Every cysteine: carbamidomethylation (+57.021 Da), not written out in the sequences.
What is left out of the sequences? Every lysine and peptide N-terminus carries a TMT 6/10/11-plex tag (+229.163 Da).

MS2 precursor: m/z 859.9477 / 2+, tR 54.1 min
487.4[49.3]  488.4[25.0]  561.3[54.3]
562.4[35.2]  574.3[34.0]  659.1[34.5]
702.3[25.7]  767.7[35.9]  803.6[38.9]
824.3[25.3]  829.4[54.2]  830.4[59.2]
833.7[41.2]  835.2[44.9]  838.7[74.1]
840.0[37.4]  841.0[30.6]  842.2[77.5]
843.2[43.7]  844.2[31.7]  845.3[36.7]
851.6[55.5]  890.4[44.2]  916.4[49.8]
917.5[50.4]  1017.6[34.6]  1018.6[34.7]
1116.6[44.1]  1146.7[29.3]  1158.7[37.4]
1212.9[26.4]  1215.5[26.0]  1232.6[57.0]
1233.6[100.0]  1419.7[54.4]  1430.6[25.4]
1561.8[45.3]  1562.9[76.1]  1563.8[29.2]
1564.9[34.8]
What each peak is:
mz,ion
829.4,y8
916.4,y9 +S
1017.6,y10 +T
1232.6,y12 +SQ
487.4,b3 +ASV
574.3,b4 +S
702.3,b5 +Q
803.6,b6 +T
890.4,b7 +S
1215.5,y12-17
1430.6,b13-17
Shortlist:
  ASVSQTSPQSASSPR: probable, 90%
PTMs: only the fixed ones
Molecular formula: C67[13C]4H120N21[15N]O27
Matched intensity: 25%
Bonds covered: 5 of 14
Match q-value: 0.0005
Source protein: RB1-inducible coiled-coil protein 1 (RB1CC1, Q8TDY2)
Residues the ladder does not order: A1-V3, P8-R15

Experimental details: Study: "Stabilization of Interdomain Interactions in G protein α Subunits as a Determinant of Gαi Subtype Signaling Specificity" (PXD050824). Sample species: Homo sapiens. Proteolysis was carried out with trypsin. Fragmentation was carried out by CID, with Orbitrap Fusion as the instrument. MS2 resolution: low (0.5 m/z tolerance).